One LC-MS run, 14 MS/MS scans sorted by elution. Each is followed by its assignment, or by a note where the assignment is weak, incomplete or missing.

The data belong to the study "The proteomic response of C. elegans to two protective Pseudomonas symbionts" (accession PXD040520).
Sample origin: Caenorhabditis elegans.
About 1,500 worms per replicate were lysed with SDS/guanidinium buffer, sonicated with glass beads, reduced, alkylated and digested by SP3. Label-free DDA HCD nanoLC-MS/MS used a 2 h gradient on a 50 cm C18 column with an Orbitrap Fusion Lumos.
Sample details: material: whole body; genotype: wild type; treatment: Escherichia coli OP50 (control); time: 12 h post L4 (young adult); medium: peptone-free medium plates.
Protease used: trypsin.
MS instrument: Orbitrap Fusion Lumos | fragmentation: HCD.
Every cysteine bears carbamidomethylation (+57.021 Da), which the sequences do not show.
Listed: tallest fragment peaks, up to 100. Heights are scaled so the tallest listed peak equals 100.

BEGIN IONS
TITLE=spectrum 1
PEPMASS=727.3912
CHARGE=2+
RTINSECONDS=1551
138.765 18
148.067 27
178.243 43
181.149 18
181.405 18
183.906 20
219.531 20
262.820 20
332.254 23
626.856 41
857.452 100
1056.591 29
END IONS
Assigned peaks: 857.452: y7; 1056.591: y9 +AK; 626.856: y11^2+ +PV
Match: NSPVAKPVTEQQR - 90%

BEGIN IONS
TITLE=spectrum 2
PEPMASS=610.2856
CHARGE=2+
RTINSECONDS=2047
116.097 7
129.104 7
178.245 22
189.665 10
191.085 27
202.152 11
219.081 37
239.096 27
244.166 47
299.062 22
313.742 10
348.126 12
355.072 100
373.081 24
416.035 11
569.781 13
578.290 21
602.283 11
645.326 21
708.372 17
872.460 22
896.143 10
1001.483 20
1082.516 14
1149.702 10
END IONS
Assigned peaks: 244.166: y2 +PK; 645.326: y6; 872.460: y8 +NL; 1001.483: y9 +E; 219.081: b2 +M[Oxidation]A; 348.126: b3 +E; 129.104: y1-H2O; 191.085: a2; 578.290: parent-CH4SO^2+
Match: M[Oxidation]AENLENSAPK - 90%

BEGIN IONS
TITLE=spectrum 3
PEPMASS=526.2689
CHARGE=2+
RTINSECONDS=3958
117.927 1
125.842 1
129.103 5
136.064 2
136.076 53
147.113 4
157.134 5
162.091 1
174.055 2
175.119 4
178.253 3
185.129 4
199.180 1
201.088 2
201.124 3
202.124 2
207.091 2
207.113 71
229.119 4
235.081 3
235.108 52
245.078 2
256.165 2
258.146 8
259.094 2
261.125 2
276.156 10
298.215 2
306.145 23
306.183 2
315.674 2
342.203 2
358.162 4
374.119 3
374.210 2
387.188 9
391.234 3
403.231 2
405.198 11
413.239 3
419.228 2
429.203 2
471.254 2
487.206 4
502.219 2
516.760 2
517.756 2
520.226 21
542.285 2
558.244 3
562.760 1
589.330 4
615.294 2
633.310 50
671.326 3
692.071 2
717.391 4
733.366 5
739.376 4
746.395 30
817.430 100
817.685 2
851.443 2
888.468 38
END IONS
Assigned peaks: 147.113: y1 +K; 276.156: y2 +E; 405.198: y3 +E; 520.226: y4 +D; 633.310: y5 +L; 746.395: y6 +I; 817.430: y7 +A; 888.468: y8 +A; 235.108: b2 +YA; 306.145: b3 +A; 419.228: b4 +I; 129.103: y1-H2O; 258.146: y2-H2O; 387.188: y3-H2O; 502.219: y4-H2O; 615.294: y5-H2O; 207.113: a2; 391.234: a4; 517.756: parent-NH3^2+; 157.134: int AI-CO; 185.129: int AI; 201.124: int LD-CO; 229.119: int LD; 245.078: int DE; 256.165: int AAI; 259.094: int EE; 298.215: int AIL; 342.203: int ILD; 358.162: int LDE; 374.119: int DEE; 413.239: int AILD; 487.206: int LDEE; 136.076: imm. Y
Match: YAAILDEEK - 99%

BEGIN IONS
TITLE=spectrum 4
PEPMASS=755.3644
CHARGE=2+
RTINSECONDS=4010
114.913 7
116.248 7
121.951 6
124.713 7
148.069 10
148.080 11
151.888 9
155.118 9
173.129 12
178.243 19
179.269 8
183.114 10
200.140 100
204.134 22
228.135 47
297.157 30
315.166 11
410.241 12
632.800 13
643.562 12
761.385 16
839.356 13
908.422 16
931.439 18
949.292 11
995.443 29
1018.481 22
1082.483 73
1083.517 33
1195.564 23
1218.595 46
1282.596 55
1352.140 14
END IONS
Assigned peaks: 204.134: y2 +GK; 761.385: y7; 908.422: y8 +M[Oxidation]; 995.443: y9 +S; 1082.483: y10 +S; 1195.564: y11 +L; 1282.596: y12 +S; 228.135: b2 +NI; 315.166: b3 +S; 1018.481: y10-CH4SO; 1218.595: y12-CH4SO; 632.800: y12-H2O^2+; 297.157: b3-H2O; 410.241: b4-H2O; 200.140: a2
Match: NISLSSM[Oxidation]DNNTLGK - 99%

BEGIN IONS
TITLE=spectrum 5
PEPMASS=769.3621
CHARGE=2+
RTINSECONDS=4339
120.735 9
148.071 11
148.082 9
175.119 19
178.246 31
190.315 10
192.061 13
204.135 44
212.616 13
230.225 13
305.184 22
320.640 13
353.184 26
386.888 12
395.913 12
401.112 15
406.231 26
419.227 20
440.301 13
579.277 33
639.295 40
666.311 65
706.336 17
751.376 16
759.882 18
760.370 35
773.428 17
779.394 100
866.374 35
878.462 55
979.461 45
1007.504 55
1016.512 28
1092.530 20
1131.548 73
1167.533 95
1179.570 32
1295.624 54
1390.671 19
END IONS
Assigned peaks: 175.119: y1 +R; 579.277: y5; 666.311: y6 +S; 779.394: y7 +L; 878.462: y8 +V; 1007.504: y9 +E; 1167.533: y10 +C; 639.295: y11-H2O^2+; 1390.671: y12-H2O; 353.184: b3-H2O; 760.370: parent-H2O^2+
Match: ELQCEVLSSTSER - 99%

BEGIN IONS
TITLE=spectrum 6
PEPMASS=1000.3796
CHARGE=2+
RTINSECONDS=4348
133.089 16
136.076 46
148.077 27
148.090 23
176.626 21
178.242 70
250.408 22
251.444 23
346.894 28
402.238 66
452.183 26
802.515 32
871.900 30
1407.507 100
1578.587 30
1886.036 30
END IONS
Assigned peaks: 402.238: y4; 1407.507: y13; 136.076: imm. Y
Match: SGYDGLGDDDEDDEDGPTK - 60%

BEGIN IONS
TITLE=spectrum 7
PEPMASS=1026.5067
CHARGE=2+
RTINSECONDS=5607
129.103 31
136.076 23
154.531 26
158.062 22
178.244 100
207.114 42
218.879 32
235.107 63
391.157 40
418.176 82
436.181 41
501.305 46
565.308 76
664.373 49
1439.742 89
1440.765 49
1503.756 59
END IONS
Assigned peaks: 565.308: y5; 664.373: y6 +V; 1503.756: y15; 235.107: b2 +AY; 436.181: b4 +NS; 129.103: y1-H2O; 501.305: y5-CH4SO; 418.176: b4-H2O; 207.114: a2; 136.076: imm. Y
Match: AYNSIGGGPNTENLVVM[Oxidation]TAK - 90%

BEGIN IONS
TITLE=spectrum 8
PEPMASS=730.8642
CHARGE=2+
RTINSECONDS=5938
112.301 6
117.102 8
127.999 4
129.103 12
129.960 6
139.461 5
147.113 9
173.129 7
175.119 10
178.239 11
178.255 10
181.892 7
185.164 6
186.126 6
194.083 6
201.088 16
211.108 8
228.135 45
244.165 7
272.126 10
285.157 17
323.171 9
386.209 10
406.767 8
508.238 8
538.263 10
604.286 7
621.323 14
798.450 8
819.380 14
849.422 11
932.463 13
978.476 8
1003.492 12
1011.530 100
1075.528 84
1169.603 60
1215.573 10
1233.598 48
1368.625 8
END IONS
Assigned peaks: 175.119: y1 +R; 508.238: y3 +WM[Oxidation]; 621.323: y4 +L; 849.422: y6 +EV; 978.476: y7 +E; 1075.528: y8 +P; 538.263: y8^2+; 1233.598: y10 +GT; 228.135: b2 +VQ; 285.157: b3 +G; 386.209: b4 +T; 604.286: y4-NH3; 1011.530: y8-CH4SO; 1169.603: y10-CH4SO; 1215.573: y10-H2O; 211.108: b2-NH3
Match: VQGTPEEVLWM[Oxidation]R - 99%

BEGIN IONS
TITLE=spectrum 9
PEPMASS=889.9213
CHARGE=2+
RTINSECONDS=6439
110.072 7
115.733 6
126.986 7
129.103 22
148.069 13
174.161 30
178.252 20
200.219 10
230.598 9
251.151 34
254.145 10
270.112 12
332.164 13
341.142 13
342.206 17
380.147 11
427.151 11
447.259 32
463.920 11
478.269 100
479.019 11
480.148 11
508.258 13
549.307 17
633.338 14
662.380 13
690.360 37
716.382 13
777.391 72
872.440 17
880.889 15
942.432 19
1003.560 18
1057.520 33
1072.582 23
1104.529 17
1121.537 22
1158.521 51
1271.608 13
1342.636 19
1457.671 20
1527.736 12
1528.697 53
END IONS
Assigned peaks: 942.432: y7; 1158.521: y9 +TD; 1271.608: y10 +I; 1342.636: y11 +A; 1457.671: y12 +D; 1528.697: y13 +A; 251.151: b2 +LH; 508.258: b5 +ADA; 110.072: imm. H
Match: LHADAITDFNEEFTR - 90%

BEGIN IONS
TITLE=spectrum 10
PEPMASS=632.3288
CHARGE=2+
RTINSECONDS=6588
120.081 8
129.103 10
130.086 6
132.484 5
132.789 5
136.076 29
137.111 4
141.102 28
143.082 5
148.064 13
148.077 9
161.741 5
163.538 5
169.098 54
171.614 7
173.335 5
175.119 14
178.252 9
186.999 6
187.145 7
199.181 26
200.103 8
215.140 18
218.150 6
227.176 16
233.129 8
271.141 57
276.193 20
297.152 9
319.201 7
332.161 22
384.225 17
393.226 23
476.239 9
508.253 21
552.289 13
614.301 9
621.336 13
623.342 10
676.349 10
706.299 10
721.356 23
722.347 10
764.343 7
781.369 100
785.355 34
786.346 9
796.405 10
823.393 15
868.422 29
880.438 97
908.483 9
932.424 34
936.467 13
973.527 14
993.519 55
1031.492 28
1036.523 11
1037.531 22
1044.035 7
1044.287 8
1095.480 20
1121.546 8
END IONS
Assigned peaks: 175.119: y1 +R; 393.226: y3 +AF; 508.253: y4 +D; 621.336: y5 +I; 781.369: y6 +C; 880.438: y7 +V; 993.519: y8 +L; 143.082: b2 +AA; 271.141: b3 +Q; 384.225: b4 +L; 764.343: y6-NH3; 552.289: y9-H2O^2+; 120.081: imm. F
Match: AAQLVCIDAFR - 99%

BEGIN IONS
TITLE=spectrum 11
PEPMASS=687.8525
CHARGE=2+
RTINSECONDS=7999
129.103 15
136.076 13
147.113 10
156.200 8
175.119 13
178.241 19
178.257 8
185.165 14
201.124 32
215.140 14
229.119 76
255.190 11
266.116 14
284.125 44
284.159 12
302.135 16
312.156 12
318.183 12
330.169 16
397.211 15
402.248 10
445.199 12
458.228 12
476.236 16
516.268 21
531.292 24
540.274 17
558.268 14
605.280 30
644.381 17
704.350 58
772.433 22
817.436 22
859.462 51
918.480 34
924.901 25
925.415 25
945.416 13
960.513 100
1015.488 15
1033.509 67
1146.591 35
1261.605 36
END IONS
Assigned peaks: 147.113: y1 +K; 476.236: y4 +EAE; 605.280: y5 +E; 704.350: y6 +V; 817.436: y7 +I; 918.480: y8 +T; 1033.509: y9 +D; 1146.591: y10 +I; 1261.605: y11 +D; 229.119: b2 +ID; 558.268: b5 +IDT; 129.103: y1-H2O; 330.169: y3-NH3; 458.228: y4-H2O; 1015.488: y9-H2O; 540.274: b5-H2O; 201.124: a2; 215.140: int TI
Match: IDIDTIVEEAEK - 99%

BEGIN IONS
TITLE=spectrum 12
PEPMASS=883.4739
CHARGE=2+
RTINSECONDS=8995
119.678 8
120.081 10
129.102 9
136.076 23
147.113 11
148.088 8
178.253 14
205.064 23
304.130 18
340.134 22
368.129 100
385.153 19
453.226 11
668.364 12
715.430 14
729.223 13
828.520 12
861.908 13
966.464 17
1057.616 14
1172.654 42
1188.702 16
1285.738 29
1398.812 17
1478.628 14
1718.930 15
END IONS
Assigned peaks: 147.113: y1 +K; 715.430: y6; 828.520: y7 +I; 1057.616: y9 +QT; 1172.654: y10 +D; 1285.738: y11 +I; 1398.812: y12 +L; 205.064: b2 +M[Oxidation]G; 368.129: b3 +Y; 129.102: y1-H2O; 304.130: b3-CH4SO; 340.134: a3; 136.076: imm. Y
Match: M[Oxidation]GYLIDQTILNELVK - 99%

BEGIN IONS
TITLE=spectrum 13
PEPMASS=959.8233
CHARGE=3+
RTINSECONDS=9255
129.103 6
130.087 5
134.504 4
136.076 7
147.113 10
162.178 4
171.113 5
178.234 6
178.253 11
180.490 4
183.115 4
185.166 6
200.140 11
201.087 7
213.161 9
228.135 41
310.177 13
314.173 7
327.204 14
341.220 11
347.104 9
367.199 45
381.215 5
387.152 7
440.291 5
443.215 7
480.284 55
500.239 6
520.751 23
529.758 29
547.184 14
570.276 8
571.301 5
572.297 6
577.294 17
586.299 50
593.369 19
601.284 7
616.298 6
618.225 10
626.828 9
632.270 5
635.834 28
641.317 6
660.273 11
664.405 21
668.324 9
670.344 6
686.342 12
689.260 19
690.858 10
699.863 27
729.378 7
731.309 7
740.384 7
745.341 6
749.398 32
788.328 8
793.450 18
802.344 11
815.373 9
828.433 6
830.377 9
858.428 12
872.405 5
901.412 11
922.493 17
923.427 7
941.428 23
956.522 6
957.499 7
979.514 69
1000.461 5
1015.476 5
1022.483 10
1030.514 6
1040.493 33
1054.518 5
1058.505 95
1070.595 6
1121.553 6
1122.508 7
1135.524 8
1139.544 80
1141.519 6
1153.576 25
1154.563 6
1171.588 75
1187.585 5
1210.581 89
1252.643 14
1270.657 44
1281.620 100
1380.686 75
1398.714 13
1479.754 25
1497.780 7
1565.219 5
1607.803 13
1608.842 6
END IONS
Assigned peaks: 147.113: y1 +K; 310.177: y2 +Y; 367.199: y3 +G; 480.284: y4 +L; 593.369: y5 +I; 664.405: y6 +A; 793.450: y7 +E; 922.493: y8 +E; 979.514: y9 +G; 1139.544: y10 +C; 570.276: y10^2+; 1210.581: y11 +A; 1281.620: y12 +A; 641.317: y12^2+; 1380.686: y13 +V; 1479.754: y14 +V; 740.384: y14^2+; 1607.803: y15 +Q; 201.087: b2 +EA; 314.173: b3 +L; 443.215: b4 +E; 686.342: b6 +KD; 872.405: b8 +EG; 1058.505: b10 +SV; 529.758: b10^2+; 1171.588: b11 +L; 586.299: b11^2+; 1270.657: b12 +V; 635.834: b12^2+; 1398.714: b13 +Q; 699.863: b13^2+; 1497.780: b14 +V; 749.398: b14^2+; 129.103: y1-H2O; 130.087: y1-NH3; 1122.508: y10-NH3; 668.324: b6-H2O; 941.428: b9-H2O; 1040.493: b10-H2O; 520.751: b10-H2O^2+; 1153.576: b11-H2O; 1154.563: b11-NH3; 577.294: b11-H2O^2+; 1252.643: b12-H2O; 626.828: b12-H2O^2+; 1030.514: a10; 171.113: int VA; 185.166: int VL-CO; 200.140: int VQ-CO; 213.161: int VL; 228.135: int VQ; 327.204: int VQV; 341.220: int LVQ; 347.104: int CGE; 387.152: int GEEA; 440.291: int VLVQ; 136.076: imm. Y
Match: EALEKDEGSVLVQVVAACGEEAILGYK - 99%

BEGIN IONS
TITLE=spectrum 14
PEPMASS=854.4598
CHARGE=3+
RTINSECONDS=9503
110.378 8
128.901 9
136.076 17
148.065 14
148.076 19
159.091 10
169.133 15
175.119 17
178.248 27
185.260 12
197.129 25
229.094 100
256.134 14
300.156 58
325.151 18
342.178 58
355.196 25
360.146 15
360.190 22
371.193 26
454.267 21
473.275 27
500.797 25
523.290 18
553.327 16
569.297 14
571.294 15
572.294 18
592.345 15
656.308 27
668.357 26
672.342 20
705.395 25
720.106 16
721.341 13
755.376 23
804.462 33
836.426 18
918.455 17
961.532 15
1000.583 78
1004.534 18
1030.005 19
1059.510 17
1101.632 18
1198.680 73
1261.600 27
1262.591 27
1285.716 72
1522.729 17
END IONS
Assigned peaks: 705.395: y6; 804.462: y7 +V; 1000.583: y9 +PV; 500.797: y9^2+; 1101.632: y10 +T; 1198.680: y11 +P; 1285.716: y12 +S; 229.094: b2 +NN; 342.178: b3 +I; 325.151: b3-NH3; 169.133: int PV-CO; 197.129: int PV; 360.190: int PVY; 473.275: int IPVY; 523.290: int VYLF; 136.076: imm. Y; 159.091: imm. W
Match: NNIPVYLFSEVSPTPVVSWATIK - 90%